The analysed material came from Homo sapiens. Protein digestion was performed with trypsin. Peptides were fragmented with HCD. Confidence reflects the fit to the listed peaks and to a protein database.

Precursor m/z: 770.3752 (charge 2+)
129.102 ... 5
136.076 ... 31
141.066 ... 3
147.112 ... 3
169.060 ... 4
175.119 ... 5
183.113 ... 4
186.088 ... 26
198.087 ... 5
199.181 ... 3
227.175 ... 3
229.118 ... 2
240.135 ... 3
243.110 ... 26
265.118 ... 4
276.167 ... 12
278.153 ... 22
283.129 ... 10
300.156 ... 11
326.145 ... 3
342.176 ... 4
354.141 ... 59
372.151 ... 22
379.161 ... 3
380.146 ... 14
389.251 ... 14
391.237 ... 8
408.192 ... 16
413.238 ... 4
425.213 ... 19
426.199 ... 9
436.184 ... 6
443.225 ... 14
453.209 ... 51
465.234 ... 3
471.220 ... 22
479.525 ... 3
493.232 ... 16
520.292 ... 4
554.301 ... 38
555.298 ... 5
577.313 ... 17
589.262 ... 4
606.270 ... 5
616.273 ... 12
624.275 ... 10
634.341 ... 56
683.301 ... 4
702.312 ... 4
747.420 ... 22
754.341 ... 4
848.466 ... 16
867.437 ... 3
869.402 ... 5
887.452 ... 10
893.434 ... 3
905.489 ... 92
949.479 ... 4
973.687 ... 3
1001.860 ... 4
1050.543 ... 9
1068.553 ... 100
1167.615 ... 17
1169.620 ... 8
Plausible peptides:
1. EGGQVYGTLGGMLTR selected as M+1 | high, 90%
Modified residues: none; Theoretical neutral mass: 1537.7559 Da; Intensity explained: 68%; Species: Homo sapiens
Assignments: imm. Y (136.076), b2-H2O (169.060), y1 (175.119), int GQ (186.088), int GGQ (243.110), y2 (276.167), int GGQV (342.176), b4-H2O (354.141), b4 (372.151), y3 (389.251), a5 (443.225), b5-H2O (453.209), b5 (471.220), y4 (520.292), y5 (577.313), b6-H2O (616.273), y6 (634.341), y7 (747.420), y8 (848.466), y9 (905.489), y10-H2O (1050.543), y10 (1068.553), y11 (1167.615)